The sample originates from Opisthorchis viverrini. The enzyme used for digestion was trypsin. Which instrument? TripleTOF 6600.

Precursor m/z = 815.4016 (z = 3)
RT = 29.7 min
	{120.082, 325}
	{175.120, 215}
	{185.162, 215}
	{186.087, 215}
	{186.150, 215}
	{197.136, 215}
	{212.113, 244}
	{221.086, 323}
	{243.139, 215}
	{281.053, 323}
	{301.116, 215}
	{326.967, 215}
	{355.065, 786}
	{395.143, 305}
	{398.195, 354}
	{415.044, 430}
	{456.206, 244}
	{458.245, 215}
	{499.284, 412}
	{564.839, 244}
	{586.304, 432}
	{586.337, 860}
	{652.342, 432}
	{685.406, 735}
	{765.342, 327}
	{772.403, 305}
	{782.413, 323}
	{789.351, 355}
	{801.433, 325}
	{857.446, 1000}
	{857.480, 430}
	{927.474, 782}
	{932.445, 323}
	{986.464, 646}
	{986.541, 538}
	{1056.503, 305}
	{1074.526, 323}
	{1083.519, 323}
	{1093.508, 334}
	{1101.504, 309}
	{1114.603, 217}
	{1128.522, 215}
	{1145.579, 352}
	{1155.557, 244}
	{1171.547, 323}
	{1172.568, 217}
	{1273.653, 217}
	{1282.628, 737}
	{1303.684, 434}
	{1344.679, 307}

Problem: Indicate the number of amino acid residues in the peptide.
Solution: 24 amino acid residues.

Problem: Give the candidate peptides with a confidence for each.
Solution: NVGQGPFVGAFAQANEGDVSPNLR
Confidence: 99%

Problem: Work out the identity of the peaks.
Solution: 120.082 (Imm-F), 175.120 (y1), 186.087 (internal-GQ), 243.139 (a3), 301.116 (internal-NEG), 456.206 (b5), 499.284 (y4), 586.304 (y11(2+)), 586.337 (y5), 685.406 (y6), 782.413 (b8-NH3), 857.446 (y8), 927.474 (b10), 986.464 (y9), 1056.503 (b11-H2O), 1074.526 (b11), 1083.519 (y10-NH3), 1128.522 (b12-NH3), 1145.579 (b12), 1171.547 (y11), 1172.568 (y11 M+1), 1273.653 (b13), 1282.628 (y12-NH3), 1344.679 (b14)